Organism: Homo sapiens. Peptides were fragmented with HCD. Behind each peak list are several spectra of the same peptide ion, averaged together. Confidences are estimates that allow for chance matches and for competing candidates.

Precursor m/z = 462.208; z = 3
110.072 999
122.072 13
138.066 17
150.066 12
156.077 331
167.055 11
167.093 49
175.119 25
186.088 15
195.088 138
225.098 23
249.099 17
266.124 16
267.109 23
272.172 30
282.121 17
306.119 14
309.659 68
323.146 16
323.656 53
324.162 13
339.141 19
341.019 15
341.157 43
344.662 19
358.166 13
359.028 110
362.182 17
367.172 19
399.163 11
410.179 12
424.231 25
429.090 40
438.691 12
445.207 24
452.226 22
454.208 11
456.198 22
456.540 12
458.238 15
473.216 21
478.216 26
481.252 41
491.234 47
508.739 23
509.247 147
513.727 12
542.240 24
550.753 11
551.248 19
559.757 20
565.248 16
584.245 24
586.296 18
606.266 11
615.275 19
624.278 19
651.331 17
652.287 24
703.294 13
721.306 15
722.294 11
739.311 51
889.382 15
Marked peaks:
156.077 → y(1)
341.157 → y(3)
478.216 → y(4)
565.248 → y(5)
652.287 → y(6)
739.311 → y(7)
438.691 → y(8)++
624.278 → y(13)++
195.088 → b(2)
282.121 → b(3)
339.141 → b(4)
452.226 → b(5)
509.247 → b(6)
323.656 → b(7)++
367.172 → b(8)++
454.208 → b(10)++
551.248 → b(12)++
615.275 → b(13)++
138.066 → y(1)-H2O
266.124 → y(2)-H2O
267.109 → y(2)-NH3
323.146 → y(3)-H2O
721.306 → y(7)-H2O
722.294 → y(7)-NH3
491.234 → b(6)-H2O
358.166 → b(8)-H2O++
513.727 → b(11)-H2O++
542.240 → b(12)-H2O++
606.266 → b(13)-H2O++
167.093 → a(2)
424.231 → a(5)
481.252 → a(6)
186.088 → int GQ
225.098 → int HS
399.163 → int HSSS
410.179 → int SHGQ
110.072 → imm. H
324.162 → b(7)++ isotope
Match: HGSGLGHSSSHGQH, 99%
Chemical formula: C55H81N23O20 | Theoretical neutral mass: 1383.6028 Da | Species: Homo sapiens | Residues the ladder does not order: none